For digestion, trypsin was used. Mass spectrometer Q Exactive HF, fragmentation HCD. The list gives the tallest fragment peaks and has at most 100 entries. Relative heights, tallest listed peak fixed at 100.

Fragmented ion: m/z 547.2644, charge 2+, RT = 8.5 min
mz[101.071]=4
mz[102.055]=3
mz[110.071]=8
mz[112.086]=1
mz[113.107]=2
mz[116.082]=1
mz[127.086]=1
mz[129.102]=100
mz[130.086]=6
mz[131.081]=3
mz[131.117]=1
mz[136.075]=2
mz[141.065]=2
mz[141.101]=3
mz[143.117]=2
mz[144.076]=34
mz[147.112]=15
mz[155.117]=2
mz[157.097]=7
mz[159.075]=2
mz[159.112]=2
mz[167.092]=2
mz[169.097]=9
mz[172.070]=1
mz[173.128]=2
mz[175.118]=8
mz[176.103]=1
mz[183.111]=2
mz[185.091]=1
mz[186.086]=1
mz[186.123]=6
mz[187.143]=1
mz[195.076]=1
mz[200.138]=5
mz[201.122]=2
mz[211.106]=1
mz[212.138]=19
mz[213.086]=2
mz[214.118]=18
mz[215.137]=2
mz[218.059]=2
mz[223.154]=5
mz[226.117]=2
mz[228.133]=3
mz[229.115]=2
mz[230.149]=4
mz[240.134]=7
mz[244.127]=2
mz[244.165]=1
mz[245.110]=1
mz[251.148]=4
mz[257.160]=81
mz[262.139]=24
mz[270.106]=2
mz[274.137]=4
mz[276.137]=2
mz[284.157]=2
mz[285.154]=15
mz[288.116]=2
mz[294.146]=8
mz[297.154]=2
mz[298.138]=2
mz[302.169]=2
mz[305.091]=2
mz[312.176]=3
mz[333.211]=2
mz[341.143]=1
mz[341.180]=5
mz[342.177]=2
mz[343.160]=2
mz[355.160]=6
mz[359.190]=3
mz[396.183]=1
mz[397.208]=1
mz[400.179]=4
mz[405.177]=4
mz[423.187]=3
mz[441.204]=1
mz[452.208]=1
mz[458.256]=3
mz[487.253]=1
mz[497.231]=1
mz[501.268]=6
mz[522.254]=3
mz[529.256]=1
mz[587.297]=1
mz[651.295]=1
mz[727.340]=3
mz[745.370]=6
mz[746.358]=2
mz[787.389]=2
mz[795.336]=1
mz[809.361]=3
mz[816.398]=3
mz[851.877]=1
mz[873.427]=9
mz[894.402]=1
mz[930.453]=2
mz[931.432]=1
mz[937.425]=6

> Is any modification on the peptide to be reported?
Yes, namely carbamidomethylation on the N-terminus and oxidation on M9.

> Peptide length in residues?
Residue count: 10.

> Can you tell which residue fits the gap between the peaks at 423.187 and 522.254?
The interval measures 99.067 and matches valine (V), residue mass 99.068.

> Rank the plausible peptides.
[+57.0215]-VGAGTEVEM[+15.9949]K
Estimated confidence: fairly confident, 90%
Other possibilities: none in contention

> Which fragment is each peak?
147.11 → y1
294.15 → y2
423.19 → y3
522.25 → y4
651.30 → y5
809.36 → y7
937.43 → y9
157.10 → b1
214.12 → b2
285.15 → b3
342.18 → b4
130.09 → y1-NH3
230.15 → y2-CH4SO
276.14 → y2-H2O
359.19 → y3-CH4SO
405.18 → y3-H2O
458.26 → y4-CH4SO
587.30 → y5-CH4SO
745.37 → y7-CH4SO
396.18 → y7-H2O^2
873.43 → y9-CH4SO
129.10 → a1
186.12 → a2
257.16 → a3
131.08 → internal-GT-CO
141.07 → internal-GT-H2O
159.08 → internal-GT
186.09 → internal-GAG
201.12 → internal-EV-CO
211.11 → internal-EV-H2O
229.12 → internal-EV
270.11 → internal-GTE-H2O
288.12 → internal-GTE
102.06 → imm. E

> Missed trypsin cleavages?
None present.

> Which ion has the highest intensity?
The peak at m/z 129.102 comes from a1, that is, the first residue (V), charge 1+, minus CO.

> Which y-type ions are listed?
y1, y2, y3, y4, y5, y7 and y9.